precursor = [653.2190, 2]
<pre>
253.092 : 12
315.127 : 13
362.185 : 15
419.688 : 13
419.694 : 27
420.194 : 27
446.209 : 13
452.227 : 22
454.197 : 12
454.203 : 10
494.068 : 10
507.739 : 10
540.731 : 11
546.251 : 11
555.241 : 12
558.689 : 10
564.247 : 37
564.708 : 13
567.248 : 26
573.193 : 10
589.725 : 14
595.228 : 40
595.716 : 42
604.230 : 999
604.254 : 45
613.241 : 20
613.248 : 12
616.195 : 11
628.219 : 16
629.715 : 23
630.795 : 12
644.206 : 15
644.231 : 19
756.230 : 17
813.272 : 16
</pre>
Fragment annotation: 452.227 = y4, 567.248 = y5, 362.185 = y6++, 419.694 = y7++, 454.203 = y8-H3PO4++, 616.195 = y9-NH3++, 756.230 = b6-H3PO4, 813.272 = b7-H3PO4, 604.230 = parent-H3PO4++, 644.206 = parent-H2O++, 420.194 = y7++ isotope
Interpretation: GY[Phospho]S[Phospho]DRDGYGR (high, 99%)
Monoisotopic mass: 1304.4224 Da; Error: +0.8 ppm; Intensity explained: 73%; Bonds covered: 4 of 9; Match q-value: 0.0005; From protein: RNA-binding motif protein, X chromosome (RBMX, P38159); Location: 259-268; Protein's organism: Homo sapiens; Order not fixed by the main ion series: G1-S3, G7-R10

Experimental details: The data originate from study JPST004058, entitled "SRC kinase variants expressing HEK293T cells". The sample is from Homo sapiens. Experimental condition: strain: HEK293T; material: cell lysate; extract: TiO2 phosphopeptide enrichment. The peptides result from digestion with trypsin.